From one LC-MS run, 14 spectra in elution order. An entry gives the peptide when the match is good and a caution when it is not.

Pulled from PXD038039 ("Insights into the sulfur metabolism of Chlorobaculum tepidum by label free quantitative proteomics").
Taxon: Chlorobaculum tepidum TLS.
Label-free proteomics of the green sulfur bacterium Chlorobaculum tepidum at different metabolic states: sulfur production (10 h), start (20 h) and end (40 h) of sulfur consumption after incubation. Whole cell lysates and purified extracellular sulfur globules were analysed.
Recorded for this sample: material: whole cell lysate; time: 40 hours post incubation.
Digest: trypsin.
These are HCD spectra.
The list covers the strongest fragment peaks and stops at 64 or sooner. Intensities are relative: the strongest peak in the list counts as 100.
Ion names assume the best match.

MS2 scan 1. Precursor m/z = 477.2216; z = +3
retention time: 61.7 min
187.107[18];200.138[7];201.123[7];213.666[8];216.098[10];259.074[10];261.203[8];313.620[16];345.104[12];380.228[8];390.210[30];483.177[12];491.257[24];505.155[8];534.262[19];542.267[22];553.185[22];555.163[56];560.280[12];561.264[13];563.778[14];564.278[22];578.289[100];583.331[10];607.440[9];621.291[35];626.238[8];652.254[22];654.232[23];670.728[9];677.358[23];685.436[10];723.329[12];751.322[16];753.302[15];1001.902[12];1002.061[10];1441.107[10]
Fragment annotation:
b2: 187.107
internal-TN: 216.098
y3: 390.210
y4: 491.257
b5: 555.163
y5-H2O: 560.280
y5-NH3: 561.264
y5: 578.289
a6: 626.238
b6: 654.232
y6: 677.358
b7: 753.302
Top hit: SVDNDVVVSTTNR with an aluminium ion in place of three protons (+23.958 Da); the site is not settled
P(correct): 90%
Lower-ranked matches: n/a

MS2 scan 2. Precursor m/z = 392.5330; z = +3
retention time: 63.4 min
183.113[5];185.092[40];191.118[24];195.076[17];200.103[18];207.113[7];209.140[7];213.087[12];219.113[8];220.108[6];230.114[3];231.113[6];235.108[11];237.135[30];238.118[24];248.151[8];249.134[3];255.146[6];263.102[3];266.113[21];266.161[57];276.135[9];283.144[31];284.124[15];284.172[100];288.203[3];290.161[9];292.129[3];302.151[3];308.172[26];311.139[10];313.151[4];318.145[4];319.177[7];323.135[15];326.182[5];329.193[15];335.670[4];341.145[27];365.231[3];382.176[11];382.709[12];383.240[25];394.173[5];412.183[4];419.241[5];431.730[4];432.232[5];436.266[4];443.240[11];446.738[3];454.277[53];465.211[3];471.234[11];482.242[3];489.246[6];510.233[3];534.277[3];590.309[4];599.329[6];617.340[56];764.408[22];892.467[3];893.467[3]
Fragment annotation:
a2: 185.092
internal-AF-CO: 191.118
b2-H2O: 195.076
internal-AGA: 200.103
internal-YA-CO: 207.113
internal-VH-CO: 209.140
b2: 213.087
internal-AF: 219.113
internal-TAG: 230.114
internal-YA: 235.108
internal-VH: 237.135
b3-H2O: 266.113
y2-H2O: 266.161
internal-GAF: 276.135
internal-FY-CO: 283.144
b3: 284.124
y2: 284.172
internal-AVH: 308.172
internal-FY: 311.139
a4: 313.151
b4-H2O: 323.135
b4: 341.145
y3-H2O: 365.231
internal-AFY: 382.176
y6++: 382.709
y3: 383.240
b5-H2O: 394.173
b5: 412.183
y4-H2O: 436.266
y8++: 446.738
y4: 454.277
internal-YAVH: 471.234
y5: 617.340
y6: 764.408
y8: 892.467
y8 isotope: 893.467
Top hit: (-18.01)-ETAGAFYAVHK
P(correct): 70%
Lower-ranked matches: n/a

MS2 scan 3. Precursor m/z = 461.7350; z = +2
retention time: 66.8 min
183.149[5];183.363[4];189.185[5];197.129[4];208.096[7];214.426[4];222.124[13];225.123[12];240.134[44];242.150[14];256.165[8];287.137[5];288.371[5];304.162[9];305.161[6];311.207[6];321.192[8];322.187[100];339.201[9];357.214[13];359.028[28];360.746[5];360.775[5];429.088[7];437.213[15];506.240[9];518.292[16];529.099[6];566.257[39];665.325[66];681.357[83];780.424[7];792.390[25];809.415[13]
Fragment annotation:
b2-H2O: 240.134
y2-NH3: 305.161
y2: 322.187
b3-H2O: 339.201
b3: 357.214
y3: 437.213
y4: 566.257
y5: 665.325
Top hit: EKVEDFR
P(correct): 98%
Lower-ranked matches: n/a
Formula: C40H63N11O14
Calculated mass: 921.4556 Da
Backbone bonds with an ion: 4 of 6

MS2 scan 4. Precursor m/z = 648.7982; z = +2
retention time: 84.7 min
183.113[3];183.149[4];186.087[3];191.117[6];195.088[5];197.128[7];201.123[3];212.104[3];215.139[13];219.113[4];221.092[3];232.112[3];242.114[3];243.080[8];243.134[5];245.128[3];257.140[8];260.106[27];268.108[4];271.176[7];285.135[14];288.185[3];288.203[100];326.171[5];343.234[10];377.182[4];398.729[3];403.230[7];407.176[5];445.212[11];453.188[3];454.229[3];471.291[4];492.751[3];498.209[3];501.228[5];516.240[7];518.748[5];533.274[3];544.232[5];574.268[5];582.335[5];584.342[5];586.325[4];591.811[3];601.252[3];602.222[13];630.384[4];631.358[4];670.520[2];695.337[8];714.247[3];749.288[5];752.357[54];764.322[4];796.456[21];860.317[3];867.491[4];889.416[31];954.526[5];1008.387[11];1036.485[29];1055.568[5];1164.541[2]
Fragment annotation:
internal-HG: 195.088
internal-GY: 221.092
a2: 232.112
b2-NH3: 243.080
internal-FH-CO: 257.140
b2: 260.106
y2-NH3: 271.176
internal-FH: 285.135
y2: 288.203
y3: 403.230
b3: 407.176
y7++: 445.212
a4: 516.240
y8++: 518.748
b4: 544.232
y9-NH3++: 574.268
b5: 601.252
y5: 695.337
y6: 752.357
b6: 764.322
y7: 889.416
b8: 1008.387
y8: 1036.485
y9: 1164.541
Top hit: MQFHGYEDLR selected as M+1
P(correct): 99%
Lower-ranked matches: n/a
Formula: C57H82N16O17S
Calculated mass: 1294.5765 Da
Backbone bonds with an ion: 8 of 9

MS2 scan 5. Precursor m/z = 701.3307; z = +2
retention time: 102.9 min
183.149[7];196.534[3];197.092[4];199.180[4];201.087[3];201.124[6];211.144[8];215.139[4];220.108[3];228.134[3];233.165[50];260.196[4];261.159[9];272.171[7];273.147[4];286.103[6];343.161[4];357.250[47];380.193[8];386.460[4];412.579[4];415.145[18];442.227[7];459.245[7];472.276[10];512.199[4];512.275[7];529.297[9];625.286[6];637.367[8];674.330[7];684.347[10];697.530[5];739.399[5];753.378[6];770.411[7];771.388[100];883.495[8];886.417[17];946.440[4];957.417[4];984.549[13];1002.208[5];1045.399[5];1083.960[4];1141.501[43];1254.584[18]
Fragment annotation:
internal-PL-CO: 183.149
internal-PL: 211.144
a2: 233.165
y2: 260.196
b2: 261.159
y3: 357.250
internal-DPSD: 415.145
y4: 472.276
internal-PSDDP: 512.199
internal-PSDDPL: 625.286
y6: 674.330
y7-H2O: 753.378
y7: 771.388
y8: 886.417
y11: 1141.501
y12: 1254.584
Top hit: FLN(-17.03)GTDPSDDPLK
P(correct): 70%
Lower-ranked matches: n/a

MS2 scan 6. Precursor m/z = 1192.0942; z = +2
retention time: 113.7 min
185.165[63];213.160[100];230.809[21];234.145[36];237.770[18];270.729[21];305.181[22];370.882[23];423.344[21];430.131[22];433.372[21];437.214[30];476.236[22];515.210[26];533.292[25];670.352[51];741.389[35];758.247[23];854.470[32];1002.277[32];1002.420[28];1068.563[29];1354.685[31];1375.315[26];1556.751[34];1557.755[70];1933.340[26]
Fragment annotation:
a2: 185.165
b2: 213.160
y2: 234.145
y3: 305.181
internal-LAHD: 437.214
y5: 533.292
y6: 670.352
y7: 741.389
y8: 854.470
y10: 1068.563
y13: 1354.685
y15: 1556.751
y15 isotope: 1557.755
Top hit: VIVEGDNVSDSQADVLAHDIASK selected as M+1
P(correct): 90%
Lower-ranked matches: n/a
Formula: C100H164N28O39
Calculated mass: 2381.1710 Da
Backbone bonds with an ion: 10 of 22

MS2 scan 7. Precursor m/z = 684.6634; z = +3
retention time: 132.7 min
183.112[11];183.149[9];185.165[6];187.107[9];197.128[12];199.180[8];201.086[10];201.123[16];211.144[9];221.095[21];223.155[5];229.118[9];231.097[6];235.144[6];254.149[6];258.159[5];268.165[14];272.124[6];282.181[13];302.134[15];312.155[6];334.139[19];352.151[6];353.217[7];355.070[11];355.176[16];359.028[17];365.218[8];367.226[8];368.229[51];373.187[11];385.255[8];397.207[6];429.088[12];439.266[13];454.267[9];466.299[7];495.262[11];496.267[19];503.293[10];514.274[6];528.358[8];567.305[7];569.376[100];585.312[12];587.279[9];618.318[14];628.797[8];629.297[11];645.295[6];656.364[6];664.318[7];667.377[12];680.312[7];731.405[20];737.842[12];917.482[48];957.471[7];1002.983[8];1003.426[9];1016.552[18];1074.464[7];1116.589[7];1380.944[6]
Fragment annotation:
b2: 187.107
y2: 221.095
b3-H2O: 355.176
b3: 373.187
b5: 587.279
b12-H2O++: 628.797
b12-H2O++ isotope: 629.297
b13-H2O++: 664.318
b14++: 737.842
b9: 957.471
Top hit: VSWVDNKGASETAEAAITAM selected as M+1
P(correct): 90%
Lower-ranked matches: n/a
Formula: C87H139N23O32S
Calculated mass: 2049.9677 Da
Backbone bonds with an ion: 6 of 19

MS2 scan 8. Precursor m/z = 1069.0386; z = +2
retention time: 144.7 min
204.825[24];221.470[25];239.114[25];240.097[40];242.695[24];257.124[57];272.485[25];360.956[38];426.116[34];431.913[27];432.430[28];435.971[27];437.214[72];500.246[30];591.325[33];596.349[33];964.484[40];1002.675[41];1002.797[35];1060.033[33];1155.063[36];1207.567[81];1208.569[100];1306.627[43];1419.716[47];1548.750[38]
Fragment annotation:
b2-H2O: 239.114
b2-NH3: 240.097
b2: 257.124
y3: 437.214
b4-NH3: 500.246
y8: 964.484
prec-NH3++: 1060.033
y11: 1207.567
y11 isotope: 1208.569
y12: 1306.627
y13: 1419.716
y14: 1548.750
Top hit: QQFLAELVGADKGQVDFDR selected as M+1
P(correct): 90%
Lower-ranked matches: n/a
Formula: C94H146N26O31
Calculated mass: 2135.0647 Da
Backbone bonds with an ion: 7 of 18

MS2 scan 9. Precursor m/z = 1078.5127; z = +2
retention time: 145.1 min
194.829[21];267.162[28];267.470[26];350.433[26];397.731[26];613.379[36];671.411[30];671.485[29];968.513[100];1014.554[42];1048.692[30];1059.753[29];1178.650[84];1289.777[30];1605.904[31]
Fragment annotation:
y5: 613.379
y8: 968.513
y10: 1178.650
Top hit: SFGEM(+15.99)FDFPLPEEPNVRK selected as M+1
P(correct): 60%
Lower-ranked matches: n/a

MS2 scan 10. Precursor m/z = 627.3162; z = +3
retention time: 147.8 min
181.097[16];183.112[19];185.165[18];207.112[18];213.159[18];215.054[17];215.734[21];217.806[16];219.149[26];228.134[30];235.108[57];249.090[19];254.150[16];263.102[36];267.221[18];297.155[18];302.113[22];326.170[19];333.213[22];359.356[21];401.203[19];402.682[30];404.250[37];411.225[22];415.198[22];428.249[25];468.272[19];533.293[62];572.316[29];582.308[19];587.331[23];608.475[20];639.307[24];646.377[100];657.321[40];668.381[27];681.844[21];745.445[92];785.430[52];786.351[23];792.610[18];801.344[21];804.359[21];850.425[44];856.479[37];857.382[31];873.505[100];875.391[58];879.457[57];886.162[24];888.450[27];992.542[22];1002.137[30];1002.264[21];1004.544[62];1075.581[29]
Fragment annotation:
internal-VI-CO: 185.165
internal-VI: 213.159
internal-QV: 228.134
y3: 333.213
internal-IEAS: 401.203
y4: 404.250
y8-H2O++: 428.249
y5: 533.293
b8-H2O: 639.307
y6: 646.377
b8: 657.321
y7: 745.445
b9-H2O: 786.351
b9: 804.359
y8-NH3: 856.479
b10-H2O: 857.382
y8: 873.505
b10: 875.391
y9: 1004.544
y10: 1075.581
Top hit: LGEGTGAAM(+15.99)AMQVIEASVK selected as M+1
P(correct): 99%
Lower-ranked matches: n/a
Formula: C78H135N21O28S2
Calculated mass: 1877.9227 Da
Backbone bonds with an ion: 9 of 18

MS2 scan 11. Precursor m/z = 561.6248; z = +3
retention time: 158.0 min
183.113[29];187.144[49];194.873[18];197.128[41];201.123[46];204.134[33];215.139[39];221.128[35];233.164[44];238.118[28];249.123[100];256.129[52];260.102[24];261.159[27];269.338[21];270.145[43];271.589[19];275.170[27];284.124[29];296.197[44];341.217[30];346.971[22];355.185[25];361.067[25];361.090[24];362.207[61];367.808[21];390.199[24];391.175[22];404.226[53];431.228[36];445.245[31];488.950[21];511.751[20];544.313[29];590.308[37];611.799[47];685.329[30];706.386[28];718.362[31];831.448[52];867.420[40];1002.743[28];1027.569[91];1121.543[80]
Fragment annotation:
b2-H2O: 183.113
b2: 201.123
y2: 204.134
internal-TPA: 270.145
y3: 275.170
b3-H2O: 296.197
internal-TIF: 362.207
y4: 390.199
b5-H2O: 544.313
y12++: 611.799
y13++: 685.329
b8: 867.420
y11: 1121.543
Top hit: VTIFTPADLIAEDAGK with a sodium ion in place of a proton (+21.982 Da); the site is not settled
P(correct): 90%
Lower-ranked matches: n/a

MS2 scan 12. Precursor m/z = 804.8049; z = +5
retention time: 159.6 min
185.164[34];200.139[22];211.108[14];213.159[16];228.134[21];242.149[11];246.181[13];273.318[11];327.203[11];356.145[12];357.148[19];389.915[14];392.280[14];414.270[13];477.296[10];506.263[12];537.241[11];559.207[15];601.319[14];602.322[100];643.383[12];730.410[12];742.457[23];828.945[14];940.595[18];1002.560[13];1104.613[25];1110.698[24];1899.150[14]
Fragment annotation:
a2: 185.164
y2-H2O: 200.139
b2: 213.159
b3: 327.203
y4: 414.270
y6: 643.383
y15++: 828.945
y10: 1104.613
Top hit: VINLEDGKWSLTEFADYM(+15.99)FSPTPKEPNLHQTPVAK selected as M+1
P(correct): 45%
Lower-ranked matches: VINLEDGKW(+15.99)SLTEFADYMFSPTPKEPNLHQTPVAK selected as M+1 (confidence 10%)
Localization is not certain.

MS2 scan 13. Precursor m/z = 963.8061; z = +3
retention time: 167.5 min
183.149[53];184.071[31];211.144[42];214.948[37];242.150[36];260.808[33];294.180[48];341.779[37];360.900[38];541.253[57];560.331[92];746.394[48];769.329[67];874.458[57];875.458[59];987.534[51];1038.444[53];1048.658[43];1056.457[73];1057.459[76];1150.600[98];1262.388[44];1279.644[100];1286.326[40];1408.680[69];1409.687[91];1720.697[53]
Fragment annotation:
internal-PI-CO: 183.149
internal-PI: 211.144
internal-LQ: 242.150
y4: 560.331
y6: 746.394
b7: 769.329
y7: 874.458
y7 isotope: 875.458
y8: 987.534
b9-H2O: 1038.444
b9: 1056.457
b9 isotope: 1057.459
y9: 1150.600
y10: 1279.644
y11: 1408.680
y11 isotope: 1409.687
Top hit: TMQAHEAWTPITLEEYLQADKWAR selected as M+1
P(correct): 90%
Lower-ranked matches: n/a
Formula: C130H194N34O39S
Calculated mass: 2887.3963 Da
Backbone bonds with an ion: 9 of 23

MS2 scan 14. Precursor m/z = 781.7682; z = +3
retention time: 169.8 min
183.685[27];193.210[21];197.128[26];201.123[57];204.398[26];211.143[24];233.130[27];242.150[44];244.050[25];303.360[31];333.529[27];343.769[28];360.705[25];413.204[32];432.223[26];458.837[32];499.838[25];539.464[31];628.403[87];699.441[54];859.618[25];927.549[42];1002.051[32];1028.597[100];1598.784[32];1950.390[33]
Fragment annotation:
b2: 201.123
b4-H2O: 413.204
y6: 628.403
y7: 699.441
y9: 927.549
y10: 1028.597
Top hit: SLTELQLSSNQITDIAPLASLK selected as M+1
P(correct): 60%
Lower-ranked matches: n/a